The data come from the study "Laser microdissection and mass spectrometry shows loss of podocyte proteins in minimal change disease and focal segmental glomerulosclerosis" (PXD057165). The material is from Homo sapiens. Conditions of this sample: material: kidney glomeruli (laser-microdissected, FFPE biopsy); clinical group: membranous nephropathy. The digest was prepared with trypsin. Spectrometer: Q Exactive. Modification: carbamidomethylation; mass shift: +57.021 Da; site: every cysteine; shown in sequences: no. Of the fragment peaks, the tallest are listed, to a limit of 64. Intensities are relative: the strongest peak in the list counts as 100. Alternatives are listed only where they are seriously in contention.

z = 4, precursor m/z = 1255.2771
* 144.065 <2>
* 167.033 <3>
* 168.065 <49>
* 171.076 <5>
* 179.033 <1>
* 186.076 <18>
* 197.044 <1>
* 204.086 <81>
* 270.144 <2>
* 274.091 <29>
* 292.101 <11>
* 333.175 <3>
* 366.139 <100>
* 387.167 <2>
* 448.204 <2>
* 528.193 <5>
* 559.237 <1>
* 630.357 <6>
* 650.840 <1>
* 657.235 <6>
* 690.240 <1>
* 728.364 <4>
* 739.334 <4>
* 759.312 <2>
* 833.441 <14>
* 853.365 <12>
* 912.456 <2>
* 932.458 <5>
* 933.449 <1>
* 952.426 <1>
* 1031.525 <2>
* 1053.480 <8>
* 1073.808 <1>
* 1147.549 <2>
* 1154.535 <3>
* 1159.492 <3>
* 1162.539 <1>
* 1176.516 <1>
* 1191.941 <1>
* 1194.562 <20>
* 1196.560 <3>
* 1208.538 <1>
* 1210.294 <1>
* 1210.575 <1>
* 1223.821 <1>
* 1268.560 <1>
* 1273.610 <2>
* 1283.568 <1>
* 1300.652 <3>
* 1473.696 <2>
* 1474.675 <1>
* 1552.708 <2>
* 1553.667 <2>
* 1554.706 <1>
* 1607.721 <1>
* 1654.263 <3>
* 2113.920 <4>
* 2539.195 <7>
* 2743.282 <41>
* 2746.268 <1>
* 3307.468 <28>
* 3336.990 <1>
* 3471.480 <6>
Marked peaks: y3 (333.18) | y4 (448.20) | y6 (739.33) | y7 (853.37) | y8 (952.43) | y9 (1053.48) | y10 (1154.54) | b6 (759.31) | b10 (1194.56) | y5-NH3 (559.24) | b3-H2O (387.17) | b11-H2O (1273.61) | oxonium HexNAc fragment (144.07) | oxonium HexNAc-2H2O (168.07) | oxonium HexNAc-H2O (186.08) | oxonium HexNAc (204.09) | oxonium NeuAc-H2O (274.09) | oxonium NeuAc (292.10) | oxonium HexHexNAc (366.14) | oxonium Hex2HexNAc (528.19) | oxonium HexHexNAcNeuAc (657.24) | Y0^2 (1552.71) | Y1^2 (1654.26) | Y1 (3307.47) | internal-PPPPQI (630.36)
Proposed sequence: EQFCPPPPQIPNAQN[Glycan:HexNAc4Hex5NeuAc1]MTTTVNYQDGEK [90%]
Bonds covered: 9 of 26
Protein match: Complement factor H-related protein 5 (CFHR5, Q9BXR6)
Location: 386-412
Residues the ladder does not order: E1-P6, P7-I10, P11-T17, Y22-Q23, G25-K27